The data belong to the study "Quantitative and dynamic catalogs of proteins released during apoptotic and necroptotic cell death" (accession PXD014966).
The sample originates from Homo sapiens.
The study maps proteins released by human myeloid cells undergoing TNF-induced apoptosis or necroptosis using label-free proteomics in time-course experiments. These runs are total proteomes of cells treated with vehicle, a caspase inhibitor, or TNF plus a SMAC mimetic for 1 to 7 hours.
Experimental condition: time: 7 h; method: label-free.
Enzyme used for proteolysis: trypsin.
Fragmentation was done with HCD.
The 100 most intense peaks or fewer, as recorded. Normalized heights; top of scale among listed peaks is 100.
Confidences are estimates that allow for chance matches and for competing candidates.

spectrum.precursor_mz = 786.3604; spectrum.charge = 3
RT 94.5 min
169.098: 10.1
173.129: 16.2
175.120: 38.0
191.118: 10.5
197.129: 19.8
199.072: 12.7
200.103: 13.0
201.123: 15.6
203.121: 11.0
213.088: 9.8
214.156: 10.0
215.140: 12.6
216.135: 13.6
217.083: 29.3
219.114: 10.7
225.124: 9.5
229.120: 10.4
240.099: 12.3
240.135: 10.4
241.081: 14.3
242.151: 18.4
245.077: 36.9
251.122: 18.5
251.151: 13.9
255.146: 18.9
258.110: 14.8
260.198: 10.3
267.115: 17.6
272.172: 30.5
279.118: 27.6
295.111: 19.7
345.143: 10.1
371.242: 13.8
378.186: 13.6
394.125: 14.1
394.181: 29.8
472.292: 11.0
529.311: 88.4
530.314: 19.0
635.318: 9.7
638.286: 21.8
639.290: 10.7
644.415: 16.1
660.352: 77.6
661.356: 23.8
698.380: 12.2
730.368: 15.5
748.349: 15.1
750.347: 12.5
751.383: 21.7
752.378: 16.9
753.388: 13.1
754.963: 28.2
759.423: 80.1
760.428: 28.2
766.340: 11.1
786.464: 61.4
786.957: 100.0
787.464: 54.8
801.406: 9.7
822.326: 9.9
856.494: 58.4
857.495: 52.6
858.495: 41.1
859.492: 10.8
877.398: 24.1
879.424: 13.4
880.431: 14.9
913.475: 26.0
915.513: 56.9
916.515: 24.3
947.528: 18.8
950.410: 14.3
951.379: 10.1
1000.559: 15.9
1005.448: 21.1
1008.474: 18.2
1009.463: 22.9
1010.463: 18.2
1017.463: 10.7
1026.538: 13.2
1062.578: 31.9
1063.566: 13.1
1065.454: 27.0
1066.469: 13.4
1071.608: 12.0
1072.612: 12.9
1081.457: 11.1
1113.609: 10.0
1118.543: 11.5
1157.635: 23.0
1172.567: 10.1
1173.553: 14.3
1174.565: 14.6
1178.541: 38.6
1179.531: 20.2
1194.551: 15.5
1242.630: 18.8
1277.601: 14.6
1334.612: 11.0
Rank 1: DEYDDLAESEQFGVVMGTVPR (99%)
Formula: C101H153N25O38S
Calculated mass: 2356.0529 Da
Cleavages seen: 11 of 20
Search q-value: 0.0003
Protein match: Protein diaphanous homolog 1 (DIAPH1, O60610)
Peaks accounted for:
y1: 175.120
y2: 272.172
y3: 371.242
y4: 472.292
y5: 529.311
y6: 660.352
y7: 759.423
y9: 915.513
y10: 1062.578
b2: 245.077
b7: 822.326
y2-NH3: 255.146
a2: 217.083
internal SEQ: 345.143
internal YDD: 394.125
y5 13C: 530.314
y6 13C: 661.356
y7 13C: 760.428
y9 13C: 916.515
Apparently also in the isolation window: LHEEEIQELQAQIQEQHVQIDVDVSKPDLTAALR [z=5] - b2 251.151, y6 644.415, y8 856.494, b7 879.424, b8 1008.474